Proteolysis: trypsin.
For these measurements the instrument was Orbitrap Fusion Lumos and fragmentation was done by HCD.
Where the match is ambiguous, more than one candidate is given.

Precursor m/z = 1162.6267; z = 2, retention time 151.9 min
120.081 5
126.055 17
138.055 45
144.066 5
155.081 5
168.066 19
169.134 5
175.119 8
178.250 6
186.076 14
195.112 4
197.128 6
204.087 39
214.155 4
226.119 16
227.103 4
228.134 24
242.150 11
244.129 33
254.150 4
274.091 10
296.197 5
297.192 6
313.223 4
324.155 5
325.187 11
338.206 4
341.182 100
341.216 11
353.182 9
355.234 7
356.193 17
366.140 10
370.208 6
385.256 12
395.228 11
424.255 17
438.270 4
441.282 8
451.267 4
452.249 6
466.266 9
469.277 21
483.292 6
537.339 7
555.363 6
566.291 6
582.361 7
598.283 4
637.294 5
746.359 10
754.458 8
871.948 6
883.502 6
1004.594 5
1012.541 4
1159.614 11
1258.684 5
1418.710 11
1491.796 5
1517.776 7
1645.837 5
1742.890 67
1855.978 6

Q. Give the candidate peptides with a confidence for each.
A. GAVQLLPGAVC[Carbamidomethyl]VFEEAQGLPLR - confident, 99%

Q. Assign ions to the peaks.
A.
- 175.12: y1
- 385.26: y3
- 555.36: y5
- 754.46: y7
- 883.50: y8
- 1012.54: y9
- 1159.61: y10
- 1258.68: y11
- 1418.71: y12
- 1517.78: y13
- 1645.84: y15
- 1742.89: y16
- 871.95: y16++
- 1855.98: y17
- 228.13: b3
- 356.19: b4
- 469.28: b5
- 582.36: b6
- 451.27: b5-H2O
- 452.25: b5-NH3
- 441.28: a5
- 226.12: internal PGA
- 325.19: internal PGAV
- 341.22: internal VQL
- 355.23: internal QLL
- 370.21: internal AQGL
- 120.08: F immonium

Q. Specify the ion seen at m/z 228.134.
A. The ion b3 accounts for m/z 228.134: the first 3 residues (GAV), charge 1+.

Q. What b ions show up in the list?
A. b3, b4, b5 and b6.